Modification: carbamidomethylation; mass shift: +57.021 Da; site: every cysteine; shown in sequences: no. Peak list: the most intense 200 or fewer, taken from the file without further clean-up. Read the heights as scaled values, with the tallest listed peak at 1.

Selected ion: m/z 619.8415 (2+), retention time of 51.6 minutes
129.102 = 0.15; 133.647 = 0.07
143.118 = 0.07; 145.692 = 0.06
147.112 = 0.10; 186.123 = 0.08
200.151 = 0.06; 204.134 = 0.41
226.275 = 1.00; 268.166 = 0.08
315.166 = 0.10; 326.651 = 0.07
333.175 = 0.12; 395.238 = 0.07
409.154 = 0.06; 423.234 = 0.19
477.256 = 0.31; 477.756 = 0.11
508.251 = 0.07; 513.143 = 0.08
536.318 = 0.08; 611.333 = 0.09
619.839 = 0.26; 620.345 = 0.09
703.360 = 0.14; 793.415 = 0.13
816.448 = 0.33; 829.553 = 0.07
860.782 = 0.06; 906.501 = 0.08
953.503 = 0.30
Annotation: 147.112 y1+, 204.134 y2+, 333.175 y3+, 703.360 y6+, 816.448 y7+, 953.503 y8+, 477.256 y8++, 423.234 b4+, 536.318 b5+, 793.415 b7+, 906.501 b8+, 129.102 y1-H2O+, 186.123 y2-H2O+, 315.166 y3-H2O+, 268.166 b3-H2O+, 395.238 a4+, 619.839 p++, 508.251 internal HLEQ, 477.756 y8++ isotope, 620.345 p++ isotope
Suggested sequence: ATLHLEQLEGK 99%
Modifications: none
Calculated monoisotopic mass: 1237.6667 Da
From protein: Coatomer subunit gamma (CHLRE_06g310750v5, A0A2K3DRN1)
Position in protein: 543-553
Neutral mass: 1237.668 Da
Stretches of unproven order: A1-L3, E6-Q7

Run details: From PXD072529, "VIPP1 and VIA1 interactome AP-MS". Organisms in this study: Synechocystis sp. PCC 6803 and Chlamydomonas reinhardtii. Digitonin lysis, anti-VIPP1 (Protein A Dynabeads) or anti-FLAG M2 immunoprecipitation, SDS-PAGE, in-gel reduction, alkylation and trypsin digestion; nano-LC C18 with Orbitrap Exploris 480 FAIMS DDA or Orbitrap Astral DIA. The sample: extract: co-immunoprecipitation eluate, in-gel trypsin digest. Protease used: trypsin. Precursor fragmentation: HCD.